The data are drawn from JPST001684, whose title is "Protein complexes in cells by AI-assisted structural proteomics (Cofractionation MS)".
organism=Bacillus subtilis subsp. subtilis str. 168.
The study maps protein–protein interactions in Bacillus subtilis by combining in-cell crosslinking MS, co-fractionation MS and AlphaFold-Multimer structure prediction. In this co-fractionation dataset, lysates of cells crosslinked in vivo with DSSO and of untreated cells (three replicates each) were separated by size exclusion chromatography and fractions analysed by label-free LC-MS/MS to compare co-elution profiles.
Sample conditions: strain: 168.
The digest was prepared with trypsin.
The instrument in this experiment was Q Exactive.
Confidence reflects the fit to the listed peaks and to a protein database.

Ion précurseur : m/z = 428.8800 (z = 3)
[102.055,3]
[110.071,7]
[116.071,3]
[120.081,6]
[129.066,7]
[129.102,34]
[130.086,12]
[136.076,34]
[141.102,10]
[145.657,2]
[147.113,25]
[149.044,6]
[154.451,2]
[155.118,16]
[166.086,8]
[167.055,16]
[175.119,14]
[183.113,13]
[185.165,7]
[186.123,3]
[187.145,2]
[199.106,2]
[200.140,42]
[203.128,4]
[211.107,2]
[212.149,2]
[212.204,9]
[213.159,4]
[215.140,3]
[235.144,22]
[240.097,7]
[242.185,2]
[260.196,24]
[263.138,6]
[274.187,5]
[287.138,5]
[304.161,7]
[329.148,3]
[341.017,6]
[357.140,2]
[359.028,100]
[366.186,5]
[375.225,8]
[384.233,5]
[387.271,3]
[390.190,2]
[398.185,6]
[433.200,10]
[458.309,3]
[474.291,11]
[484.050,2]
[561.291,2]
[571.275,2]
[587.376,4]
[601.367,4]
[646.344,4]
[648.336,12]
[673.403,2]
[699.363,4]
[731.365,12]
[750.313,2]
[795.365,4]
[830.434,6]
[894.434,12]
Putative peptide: NIYVM(ox)SKEER
How sure: confident, 99%
Modifications: oxidation on M5 | Calculated mass: 1283.6180 Da | Matched intensity: 29% | Backbone bonds with an ion: 7 of 9 | Taxon: Bacillus subtilis | Measured neutral mass: 1283.618 Da | Residues the ladder does not order: N1-Y3
Peak annotations:
  102.055 imm. E
  136.076 imm. Y
  175.119 y1
  200.140 a2
  211.107 b2-NH3
  287.138 y2-NH3
  304.161 y2
  366.186 y6-CH4SO++
  398.185 y6++
  433.200 y3
  561.291 y4
  648.336 y5
  731.365 y6-CH4SO
  795.365 y6
  830.434 y7-CH4SO
  894.434 y7